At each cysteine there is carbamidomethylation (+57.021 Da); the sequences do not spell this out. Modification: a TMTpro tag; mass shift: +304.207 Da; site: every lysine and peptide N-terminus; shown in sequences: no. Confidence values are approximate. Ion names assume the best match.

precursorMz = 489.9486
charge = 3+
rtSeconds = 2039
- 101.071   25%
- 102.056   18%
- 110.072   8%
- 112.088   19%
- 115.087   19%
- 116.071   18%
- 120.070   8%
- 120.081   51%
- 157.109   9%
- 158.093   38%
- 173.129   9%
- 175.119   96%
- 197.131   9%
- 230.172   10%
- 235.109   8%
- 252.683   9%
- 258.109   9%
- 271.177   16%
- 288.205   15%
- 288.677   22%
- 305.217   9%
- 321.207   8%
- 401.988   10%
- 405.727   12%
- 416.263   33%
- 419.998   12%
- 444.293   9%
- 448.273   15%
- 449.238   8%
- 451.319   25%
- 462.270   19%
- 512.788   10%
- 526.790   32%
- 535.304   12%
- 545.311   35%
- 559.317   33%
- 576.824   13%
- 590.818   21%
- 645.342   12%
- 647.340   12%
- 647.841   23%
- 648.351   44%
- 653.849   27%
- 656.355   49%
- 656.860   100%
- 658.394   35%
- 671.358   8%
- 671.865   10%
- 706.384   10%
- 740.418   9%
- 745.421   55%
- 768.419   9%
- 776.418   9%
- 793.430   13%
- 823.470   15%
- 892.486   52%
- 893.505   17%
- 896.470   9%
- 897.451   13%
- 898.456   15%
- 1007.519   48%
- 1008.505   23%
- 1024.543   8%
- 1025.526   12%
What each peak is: 175.119 y1 +R; 288.205 y2 +L; 416.263 y3 +Q; 545.311 y4 +E; 658.394 y5 +L; 745.421 y6 +S; 892.486 y7 +F; 1007.519 y8 +D; 288.677 b2++ +RD; 405.727 b4++ +FS; 462.270 b5++ +L; 526.790 b6++ +E; 590.818 b7++ +Q; 157.109 y1-H2O; 158.093 y1-NH3; 271.177 y2-NH3; 559.317 b2-NH3; 706.384 b3-NH3; 793.430 b4-NH3; 235.109 int(FS); 258.109 int(EQ); 101.071 imm(Q); 102.056 imm(E); 112.088 imm(R-NH3); 120.081 imm(F); 305.217 cleaved tag
Candidate peptides:
1) RDFSLEQLR [high, 99%]
PTMs: only the fixed ones; Theoretical neutral mass: 1466.8166 Da; Precursor mass error: +5.0 ppm; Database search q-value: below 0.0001; Protein match: Membrane-associated progesterone receptor component 2 (Pgrmc2, Q80UU9); Location: 95-103; Protein's organism: Mus musculus; Observed mass: 1466.824 Da; Order taken from the database: none

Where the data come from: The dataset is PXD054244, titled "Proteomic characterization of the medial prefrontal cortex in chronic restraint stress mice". Sample species: Mus musculus. The sample: material: medial prefrontal cortex. Enzyme: trypsin. Spectrometer: Orbitrap Fusion Lumos.